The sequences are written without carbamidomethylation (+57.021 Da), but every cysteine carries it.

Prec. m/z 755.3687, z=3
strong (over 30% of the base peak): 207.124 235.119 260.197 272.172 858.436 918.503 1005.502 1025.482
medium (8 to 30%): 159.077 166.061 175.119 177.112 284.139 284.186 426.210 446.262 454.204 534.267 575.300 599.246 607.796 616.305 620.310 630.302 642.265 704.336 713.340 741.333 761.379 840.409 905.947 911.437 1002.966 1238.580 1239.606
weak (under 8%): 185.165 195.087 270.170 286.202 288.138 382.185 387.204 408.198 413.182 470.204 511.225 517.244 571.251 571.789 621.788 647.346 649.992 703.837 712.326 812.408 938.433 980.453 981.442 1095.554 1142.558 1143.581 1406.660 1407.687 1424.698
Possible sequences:
1. SATGHGMVVANPHFPWEGELK [99%]
Chemical formula: C102H150N28O29S
Theoretical neutral mass: 2263.0844 Da
Taxon: Myxococcus xanthus
Observed mass: 2263.084 Da
Residues whose order the peaks leave open: S1-A2, T3-H5, L20-K21
Assigned peaks: {"b2": 159.077, "int(GH)": 195.087, "int(PH-CO)": 207.124, "int(PH)": 235.119, "y2": 260.197, "int(PW)": 284.139, "int(GMV)": 288.138, "int(PHF)": 382.185, "int(GMVV)": 387.204, "int(PWE)": 413.182, "a5": 426.210, "y4": 446.262, "b5": 454.204, "int(PWEG)": 470.204, "b6": 511.225, "y9++": 571.789, "y5": 575.300, "int(PWEGE)": 599.246, "y10++": 620.310, "b13-NH3++": 621.788, "b13++": 630.302, "b7": 642.265, "b14++": 703.837, "y12-NH3++": 704.336, "int(PWEGEL)": 712.326, "a8": 713.340, "b8": 741.333, "y6": 761.379, "a9": 812.408, "b9": 840.409, "y7": 858.436, "y16++": 905.947, "b10": 911.437, "b18++": 938.433, "b19++": 1002.966, "y8": 1005.502, "b11": 1025.482, "y9": 1142.558, "y10": 1239.606, "b14": 1406.660, "y12-NH3": 1407.687, "y12": 1424.698}

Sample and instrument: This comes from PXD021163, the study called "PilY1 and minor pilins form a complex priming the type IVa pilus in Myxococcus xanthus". Biological source: Myxococcus xanthus DK 1622. Conditions of this sample: strain: DK1622 derivative. enzyme=trypsin. Instrument = Q Exactive.